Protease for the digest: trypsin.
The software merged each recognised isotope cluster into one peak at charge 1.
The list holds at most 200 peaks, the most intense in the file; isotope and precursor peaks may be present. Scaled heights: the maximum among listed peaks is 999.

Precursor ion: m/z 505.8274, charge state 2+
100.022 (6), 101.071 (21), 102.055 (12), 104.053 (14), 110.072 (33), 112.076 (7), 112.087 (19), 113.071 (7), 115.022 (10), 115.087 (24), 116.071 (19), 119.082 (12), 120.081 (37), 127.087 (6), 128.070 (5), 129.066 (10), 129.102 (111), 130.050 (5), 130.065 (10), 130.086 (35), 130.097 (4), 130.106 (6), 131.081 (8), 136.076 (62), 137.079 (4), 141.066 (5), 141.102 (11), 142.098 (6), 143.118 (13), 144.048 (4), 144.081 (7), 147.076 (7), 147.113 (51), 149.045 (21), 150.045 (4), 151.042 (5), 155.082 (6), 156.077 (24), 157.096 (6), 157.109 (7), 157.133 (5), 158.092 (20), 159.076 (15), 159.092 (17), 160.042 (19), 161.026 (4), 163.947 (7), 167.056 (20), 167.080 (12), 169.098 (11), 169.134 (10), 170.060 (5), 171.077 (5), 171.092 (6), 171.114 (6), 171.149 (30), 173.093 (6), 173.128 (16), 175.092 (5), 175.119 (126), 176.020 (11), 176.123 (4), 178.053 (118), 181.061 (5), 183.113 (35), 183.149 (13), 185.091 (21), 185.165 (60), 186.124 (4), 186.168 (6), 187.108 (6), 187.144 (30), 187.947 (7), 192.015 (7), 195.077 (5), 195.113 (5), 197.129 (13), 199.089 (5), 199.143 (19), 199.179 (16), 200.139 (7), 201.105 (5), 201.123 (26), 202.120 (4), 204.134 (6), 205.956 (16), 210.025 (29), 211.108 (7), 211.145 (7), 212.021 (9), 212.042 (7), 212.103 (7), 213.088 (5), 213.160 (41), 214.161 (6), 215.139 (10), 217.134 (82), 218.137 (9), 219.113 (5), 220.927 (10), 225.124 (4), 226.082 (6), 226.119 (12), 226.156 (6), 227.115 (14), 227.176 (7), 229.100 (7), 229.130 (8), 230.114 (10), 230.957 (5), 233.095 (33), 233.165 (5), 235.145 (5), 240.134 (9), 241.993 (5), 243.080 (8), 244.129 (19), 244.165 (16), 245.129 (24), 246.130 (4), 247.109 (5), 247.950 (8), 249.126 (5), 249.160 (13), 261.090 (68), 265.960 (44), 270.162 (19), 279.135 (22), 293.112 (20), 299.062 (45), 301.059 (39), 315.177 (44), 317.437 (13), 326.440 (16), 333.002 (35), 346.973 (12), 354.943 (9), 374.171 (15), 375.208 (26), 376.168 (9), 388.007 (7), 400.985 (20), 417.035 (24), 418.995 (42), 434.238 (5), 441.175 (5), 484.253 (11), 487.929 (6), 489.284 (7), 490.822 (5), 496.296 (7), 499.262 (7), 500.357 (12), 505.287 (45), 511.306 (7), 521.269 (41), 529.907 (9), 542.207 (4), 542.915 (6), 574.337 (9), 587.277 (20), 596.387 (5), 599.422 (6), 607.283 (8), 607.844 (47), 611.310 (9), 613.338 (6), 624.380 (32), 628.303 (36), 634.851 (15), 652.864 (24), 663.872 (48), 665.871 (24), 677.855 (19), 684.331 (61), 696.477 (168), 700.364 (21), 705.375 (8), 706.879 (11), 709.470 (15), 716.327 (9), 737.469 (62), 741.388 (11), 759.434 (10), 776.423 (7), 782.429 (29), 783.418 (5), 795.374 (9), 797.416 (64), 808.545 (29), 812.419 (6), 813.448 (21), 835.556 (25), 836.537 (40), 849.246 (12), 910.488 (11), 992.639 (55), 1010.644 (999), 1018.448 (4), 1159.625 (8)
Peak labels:
  1010.644 parent
  696.477 y6
  175.119 y1
  737.469 b7
  315.177 b3
  836.537 b8
  624.380 b6
  808.545 a8
  835.556 y7-17
  158.092 y1-17
  112.087 R-17 immonium
  709.470 a7
  159.076 b2
  500.357 y4
  131.081 a2
  157.109 y1-18
  599.422 y5
  141.066 b2-18
  596.387 a6
  176.123 y1 iso1
Peptide call: ASRPVLLVR (65%)
Precursor neutral mass: 1009.640 Da